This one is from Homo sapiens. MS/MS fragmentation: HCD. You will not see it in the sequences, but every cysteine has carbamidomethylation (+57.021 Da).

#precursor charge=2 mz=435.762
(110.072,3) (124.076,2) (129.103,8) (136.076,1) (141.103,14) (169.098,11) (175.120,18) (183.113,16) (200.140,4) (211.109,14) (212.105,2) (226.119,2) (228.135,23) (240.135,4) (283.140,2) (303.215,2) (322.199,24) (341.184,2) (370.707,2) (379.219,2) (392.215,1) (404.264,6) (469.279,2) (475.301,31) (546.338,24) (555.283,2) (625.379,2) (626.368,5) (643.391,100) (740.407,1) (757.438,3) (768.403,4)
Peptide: INPAATKR - 99%
Chemical formula: C37H67N13O11
Calculated mass: 869.5083 Da
Share of listed intensity explained: 88%
Protein match: RING-type E3 ubiquitin-protein ligase PPIL2 (PPIL2, Q13356)
Location: 484-491
Protein's organism: Homo sapiens
Measured neutral mass: 869.509 Da
Order not shown by the fragments: none
Marked peaks:
  643.391 y6
  475.301 y4
  322.199 y6^2+
  546.338 y5
  228.135 b2
  175.120 y1
  211.109 b2-17
  141.103 internal-PA-28
  169.098 internal-PA
  404.264 y3
  626.368 y6-17
  200.140 a2
  240.135 internal-PAA
  757.438 y7
  341.184 internal-PAAT
  469.279 internal-PAATK
  379.219 y7^2+
  370.707 y7-17^2+
  212.105 internal-NP
  625.379 y6-18
  283.140 internal-NPA
  303.215 y2
  740.407 y7-17